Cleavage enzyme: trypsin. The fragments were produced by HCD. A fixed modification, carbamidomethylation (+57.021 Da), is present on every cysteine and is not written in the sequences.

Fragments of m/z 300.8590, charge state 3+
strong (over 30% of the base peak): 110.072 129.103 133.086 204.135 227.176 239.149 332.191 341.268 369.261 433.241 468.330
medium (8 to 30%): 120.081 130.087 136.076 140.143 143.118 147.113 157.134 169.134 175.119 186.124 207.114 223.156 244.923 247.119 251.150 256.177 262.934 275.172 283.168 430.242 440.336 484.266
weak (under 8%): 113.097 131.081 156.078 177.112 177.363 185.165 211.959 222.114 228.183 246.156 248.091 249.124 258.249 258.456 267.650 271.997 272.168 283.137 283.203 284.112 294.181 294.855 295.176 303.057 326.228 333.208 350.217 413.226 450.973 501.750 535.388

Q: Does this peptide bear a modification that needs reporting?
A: Modifications to report: none.

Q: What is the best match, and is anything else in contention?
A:
1. RVLVTGAGK (confidence 99%)

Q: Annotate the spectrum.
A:
129.103	y1-18
130.087	y1-17
147.113	y1
186.124	y2-18
204.135	y2
228.183	a2
239.149	b2-17
256.177	b2
275.172	y3
294.855	prec-18^3
332.191	y4
341.268	a3
369.261	b3
433.241	y5
440.336	a4
468.330	b4

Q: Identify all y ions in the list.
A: y1, y2, y3, y4 and y5.

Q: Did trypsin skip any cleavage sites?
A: 1 missed, following R1.

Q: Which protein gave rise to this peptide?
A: L-xylulose reductase (DCXR, Q7Z4W1), residues 9 to 17.